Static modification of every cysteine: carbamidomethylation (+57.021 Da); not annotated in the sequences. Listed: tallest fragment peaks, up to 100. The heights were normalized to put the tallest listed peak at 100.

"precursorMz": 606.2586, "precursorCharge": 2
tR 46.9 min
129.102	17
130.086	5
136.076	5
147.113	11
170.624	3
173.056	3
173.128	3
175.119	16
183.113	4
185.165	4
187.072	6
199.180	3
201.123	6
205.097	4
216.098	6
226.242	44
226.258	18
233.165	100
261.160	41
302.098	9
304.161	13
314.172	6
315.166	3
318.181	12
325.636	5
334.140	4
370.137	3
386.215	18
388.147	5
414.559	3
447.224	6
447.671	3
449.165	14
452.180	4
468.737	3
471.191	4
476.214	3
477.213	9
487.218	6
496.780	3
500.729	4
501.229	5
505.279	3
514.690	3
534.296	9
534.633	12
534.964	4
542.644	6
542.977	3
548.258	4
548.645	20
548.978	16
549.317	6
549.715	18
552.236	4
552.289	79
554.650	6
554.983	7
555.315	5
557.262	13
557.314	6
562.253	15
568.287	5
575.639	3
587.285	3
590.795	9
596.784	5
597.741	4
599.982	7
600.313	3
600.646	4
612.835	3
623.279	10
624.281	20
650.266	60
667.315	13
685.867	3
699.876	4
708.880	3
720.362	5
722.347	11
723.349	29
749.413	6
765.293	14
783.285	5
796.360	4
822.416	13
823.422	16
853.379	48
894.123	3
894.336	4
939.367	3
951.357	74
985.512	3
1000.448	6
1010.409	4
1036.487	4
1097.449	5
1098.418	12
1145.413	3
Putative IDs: {"LFGEDPS(+79.97)PNR": "near certain"}
Modifications: phosphorylation on S7
Monoisotopic mass: 1210.5020 Da
Bond coverage: 7 of 9
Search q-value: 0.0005
Stretches of unproven order: P6-S7, P8-N9
Peak identities: 175.119 is y1, 187.072 is internal-GE, 205.097 is internal-FG, 233.165 is a2, 261.160 is b2, 302.098 is internal-GED, 318.181 is b3, 325.636 is y5++, 334.140 is internal-FGE, 386.215 is y3, 447.224 is b4, 447.671 is y7++, 449.165 is internal-FGED, 500.729 is y9-H3PO4++, 501.229 is y9-H3PO4++ M+1, 549.715 is y9++, 552.289 is y5-H3PO4, 562.253 is b5, 597.741 is precursor-NH3++, 650.266 is y5, 667.315 is y6-H3PO4, 765.293 is y6, 796.360 is y7-H3PO4, 853.379 is y8-H3PO4, 894.336 is y7, 951.357 is y8, 1000.448 is y9-H3PO4, 1098.418 is y9

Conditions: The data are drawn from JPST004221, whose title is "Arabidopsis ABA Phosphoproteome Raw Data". Sample organism: Arabidopsis thaliana. Peptides were produced with trypsin as the protease. Measured on Q Exactive (HCD).